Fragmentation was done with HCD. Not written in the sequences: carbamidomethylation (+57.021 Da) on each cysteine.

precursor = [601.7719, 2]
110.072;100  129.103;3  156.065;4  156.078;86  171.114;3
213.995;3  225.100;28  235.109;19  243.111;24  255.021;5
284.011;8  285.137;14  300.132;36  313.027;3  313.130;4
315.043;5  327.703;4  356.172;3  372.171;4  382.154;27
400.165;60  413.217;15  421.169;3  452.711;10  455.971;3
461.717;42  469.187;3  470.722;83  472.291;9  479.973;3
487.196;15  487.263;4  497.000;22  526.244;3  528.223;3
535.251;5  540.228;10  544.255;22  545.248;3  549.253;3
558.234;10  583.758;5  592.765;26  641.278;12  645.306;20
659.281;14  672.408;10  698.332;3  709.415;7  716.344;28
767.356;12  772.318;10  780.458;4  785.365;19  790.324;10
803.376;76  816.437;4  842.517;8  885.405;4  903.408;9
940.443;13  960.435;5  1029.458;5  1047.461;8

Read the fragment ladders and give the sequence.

At charge 2+, a precursor m/z of 601.7719 gives a neutral mass of 1201.529 Da.

y series (read from the C-terminus; start 19.018, water plus a proton):
y1 156.078: +137.060 = H
y2 243.111: +87.033 = S
y3 300.132: +57.021 = G
y4 413.217: +113.085 = L/I
y5 544.255: +131.038 = M
y6 645.306: +101.051 = T
y7 716.344: +71.038 = A
y8 803.376: +87.032 = S
y9 940.443: +137.067 = H
End of the y ladder to MH+: 262.09 = a gap consistent with D + F, or M + M

b series (read from the N-terminus; start 1.007, a proton):
b? 400.165: +399.158 = a gap that this step does not resolve
b? 487.196: +87.031 = S
b? 558.234: +71.038 = A
b? 659.281: +101.047 = T
b? 790.324: +131.043 = M
b? 903.408: +113.084 = L/I
b? 960.435: +57.027 = G
b? 1047.461: +87.026 = S
Subtract the last b ion from the whole peptide (MH+, less water): 137.06 = H

Together the steps give (262.09 Da)HSATMLGSH, with each open stretch written as its mass. L stands for leucine or isoleucine, which have the same mass.

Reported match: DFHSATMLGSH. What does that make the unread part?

DF accounts for the 262.09 gap (calc. 262.095).
The peptide's calculated mass is 1201.519 Da.

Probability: 99%
Labelled peaks: immonium H (110.072) | y1 (156.078) | int. LG (171.114) | y2-H2O (225.100) | a2 (235.109) | y2 (243.111) | int. FH (285.137) | y3 (300.132) | a3 (372.171) | b3-H2O (382.154) | b3 (400.165) | y4 (413.217) | y9-H2O++ (461.717) | b4-H2O (469.187) | y9++ (470.722) | b4 (487.196) | y5-H2O (526.244) | y10-H2O++ (535.251) | b5-H2O (540.228) | y5 (544.255) | b5 (558.234) | p-H2O++ (592.765) | b6-H2O (641.278) | y6 (645.306) | b6 (659.281) | y7-H2O (698.332) | y7 (716.344) | b7-H2O (772.318) | y8-H2O (785.365) | b7 (790.324) | y8 (803.376) | b8-H2O (885.405) | b8 (903.408) | y9 (940.443) | b9 (960.435) | b10-H2O (1029.458) | b10 (1047.461)